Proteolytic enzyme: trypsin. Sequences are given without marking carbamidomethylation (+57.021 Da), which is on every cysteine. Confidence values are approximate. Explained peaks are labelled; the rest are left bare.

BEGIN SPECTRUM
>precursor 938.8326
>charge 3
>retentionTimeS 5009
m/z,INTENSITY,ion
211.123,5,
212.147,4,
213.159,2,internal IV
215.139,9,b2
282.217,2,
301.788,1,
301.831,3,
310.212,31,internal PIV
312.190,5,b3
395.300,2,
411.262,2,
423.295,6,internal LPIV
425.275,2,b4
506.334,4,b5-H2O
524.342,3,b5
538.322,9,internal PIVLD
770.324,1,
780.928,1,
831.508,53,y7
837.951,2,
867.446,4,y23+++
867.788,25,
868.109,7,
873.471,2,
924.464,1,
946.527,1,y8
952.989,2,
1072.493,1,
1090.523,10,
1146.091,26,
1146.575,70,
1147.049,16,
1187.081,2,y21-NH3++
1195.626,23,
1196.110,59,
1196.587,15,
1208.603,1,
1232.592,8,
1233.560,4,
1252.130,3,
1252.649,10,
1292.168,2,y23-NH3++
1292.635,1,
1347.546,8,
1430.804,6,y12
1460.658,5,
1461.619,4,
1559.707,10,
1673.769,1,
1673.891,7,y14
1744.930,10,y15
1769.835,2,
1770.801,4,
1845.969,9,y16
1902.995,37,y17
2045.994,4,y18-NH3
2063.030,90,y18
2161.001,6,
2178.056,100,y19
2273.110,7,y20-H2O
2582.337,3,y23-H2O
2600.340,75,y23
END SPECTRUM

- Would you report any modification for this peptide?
  The answer is no.

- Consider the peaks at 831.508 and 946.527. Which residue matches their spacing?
  A residue mass of 115.027, that of aspartate (D), matches the observed gap of 115.019.

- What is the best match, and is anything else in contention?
  TLPIVLDCGTANETNLRDPLYLGLR (99%)